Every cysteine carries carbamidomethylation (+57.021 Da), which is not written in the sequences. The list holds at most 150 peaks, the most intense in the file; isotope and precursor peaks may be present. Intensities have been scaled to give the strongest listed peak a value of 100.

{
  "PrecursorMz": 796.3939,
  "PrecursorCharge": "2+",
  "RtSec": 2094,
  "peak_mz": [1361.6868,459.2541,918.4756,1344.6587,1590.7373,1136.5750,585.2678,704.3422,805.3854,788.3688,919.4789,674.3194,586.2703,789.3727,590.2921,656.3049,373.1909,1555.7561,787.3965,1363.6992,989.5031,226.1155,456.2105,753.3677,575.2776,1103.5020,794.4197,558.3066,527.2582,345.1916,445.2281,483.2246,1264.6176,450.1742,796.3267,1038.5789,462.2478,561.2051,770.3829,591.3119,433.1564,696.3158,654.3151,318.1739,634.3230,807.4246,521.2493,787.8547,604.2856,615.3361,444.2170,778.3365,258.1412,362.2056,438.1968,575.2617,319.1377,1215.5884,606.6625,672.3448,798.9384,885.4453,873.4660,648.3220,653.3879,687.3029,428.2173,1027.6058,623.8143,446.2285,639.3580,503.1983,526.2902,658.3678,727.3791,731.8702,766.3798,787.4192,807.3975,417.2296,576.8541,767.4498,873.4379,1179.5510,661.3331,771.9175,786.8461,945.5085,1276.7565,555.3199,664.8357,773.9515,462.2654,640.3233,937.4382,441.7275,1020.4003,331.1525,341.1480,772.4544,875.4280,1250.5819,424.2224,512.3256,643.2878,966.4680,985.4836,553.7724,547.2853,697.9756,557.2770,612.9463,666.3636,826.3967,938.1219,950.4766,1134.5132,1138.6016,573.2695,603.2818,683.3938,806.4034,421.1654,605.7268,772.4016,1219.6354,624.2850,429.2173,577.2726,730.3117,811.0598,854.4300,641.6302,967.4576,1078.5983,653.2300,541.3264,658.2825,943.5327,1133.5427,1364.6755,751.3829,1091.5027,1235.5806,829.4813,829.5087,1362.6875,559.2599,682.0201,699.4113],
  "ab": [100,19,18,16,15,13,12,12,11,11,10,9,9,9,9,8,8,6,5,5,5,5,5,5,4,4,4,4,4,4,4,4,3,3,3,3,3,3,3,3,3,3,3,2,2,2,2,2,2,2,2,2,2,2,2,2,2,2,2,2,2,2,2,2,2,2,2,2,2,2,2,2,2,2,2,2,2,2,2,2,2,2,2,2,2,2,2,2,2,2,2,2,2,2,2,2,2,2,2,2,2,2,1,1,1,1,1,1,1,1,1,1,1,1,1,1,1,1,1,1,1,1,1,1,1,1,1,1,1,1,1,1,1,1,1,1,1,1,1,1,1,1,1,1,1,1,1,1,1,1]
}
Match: ETPQFALTNMPQSK
Estimated probability: 0.99
Other possibilities: n/a
Molecular formula: C69H110N18O23S
Calculated mass: 1590.7712 Da
Mass error: +1.3 ppm
Backbone bonds with an ion: 11 of 13
From protein: Haloacid dehalogenase superfamily, subfamily IA (CCNA_03429, A0A0H3CEW8)
Order taken from the database: Q12-K14
Labelled peaks:
y12 1361.6868
y4 459.2541
y8 918.4756
y12-NH3 1344.6587
y10 1136.5750
b5-H2O 585.2678
y6 704.3422
y7 805.3854
y7-NH3 788.3688
y8 iso1 919.4789
b6 674.3194
b5-H2O iso1 586.2703
y7-NH3 iso1 789.3727
y5 590.2921
b6-H2O 656.3049
b7 787.3965
y9 989.5031
b4 456.2105
a5 575.2776
y11 1264.6176
b7-NH3 770.3829
y3 362.2056
b4-H2O 438.1968
y12-H2O^2 672.3448
y6-NH3 687.3029
y11-H2O^2 623.8143
y13^2 731.8702
y5-NH3 573.2695
b5 603.2818
b10 1133.5427
y12 iso1 1362.6875

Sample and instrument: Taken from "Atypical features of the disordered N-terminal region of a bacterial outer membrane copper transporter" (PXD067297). Species: Caulobacter vibrioides NA1000. The sample: strain: NA1000; medium: PYE. Digestion was done with trypsin. Mass spectrometer used: timsTOF Pro.